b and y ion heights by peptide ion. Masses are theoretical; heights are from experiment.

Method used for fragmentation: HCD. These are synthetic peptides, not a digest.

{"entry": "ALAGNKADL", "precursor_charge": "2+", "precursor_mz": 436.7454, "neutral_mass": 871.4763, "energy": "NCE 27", "mz": [132.102,185.128,247.129,256.166,313.187,344.685,371.198,401.227,427.230,446.261,555.325,560.304,617.325,626.362,688.362,741.389,801.446], "intensity": [1000,5298,300,600,100,600,800,900,200,300,200,400,2500,300,10000,700,200], "ion": ["y1","b2","y2","b3","b4","y7^2","b8^2","y8^2","b5","y4","b6","y5","y6","b7","y7","b8","y8"]}

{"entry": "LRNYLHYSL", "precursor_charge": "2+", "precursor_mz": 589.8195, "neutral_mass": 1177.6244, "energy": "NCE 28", "mz": [110.071,132.102,219.134,270.192,382.197,399.224,480.756,519.256,524.272,533.277,547.299,660.383,797.442,909.446,960.505], "intensity": [1200,100,900,100,1000,10000,5801,1100,5601,1500,500,3999,5200,100,400], "ion": ["imm H","y1","y2","b2","y3","b6^2","b7^2","y4","b8^2","y8^2","b4","b5","b6","y7","b7"]}

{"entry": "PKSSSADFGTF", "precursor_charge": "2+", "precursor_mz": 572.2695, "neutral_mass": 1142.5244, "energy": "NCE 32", "mz": [166.086,226.155,244.129,267.134,313.187,324.155,337.161,400.219,410.695,439.206,487.251,489.730,558.288,673.315,820.384,877.405,978.453,1046.479], "intensity": [10000,2900,300,4399,400,400,600,300,400,500,400,600,1400,3799,2400,4299,2600,300], "ion": ["y1","b2","b5^2","y2","b3","y3","b7^2","b4","b8^2","b9^2","b5","b10^2","b6","b7","b8","b9","b10","y10"]}

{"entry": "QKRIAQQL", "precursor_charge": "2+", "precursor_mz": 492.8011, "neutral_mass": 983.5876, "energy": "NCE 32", "mz": [132.102,260.160,299.195,363.224,388.219,413.262,427.254,526.346,597.383,725.442,728.441,853.500,856.536], "intensity": [2084,2084,1250,6113,833,1666,4028,972,3472,10000,2500,1805,695], "ion": ["y1","y2","b5^2","b6^2","y3","b3","b7^2","b4","b5","b6","y6","b7","y7"]}

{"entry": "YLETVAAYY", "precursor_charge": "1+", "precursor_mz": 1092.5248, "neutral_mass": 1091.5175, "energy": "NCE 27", "mz": [277.155,345.145,406.197,487.219,507.245,586.287,606.313,677.350,748.388,911.451], "intensity": [10000,5293,9414,883,8237,1323,4412,6177,4854,1323], "ion": ["b2","y2","b3","y4","b4","y5","b5","b6","b7","b8"]}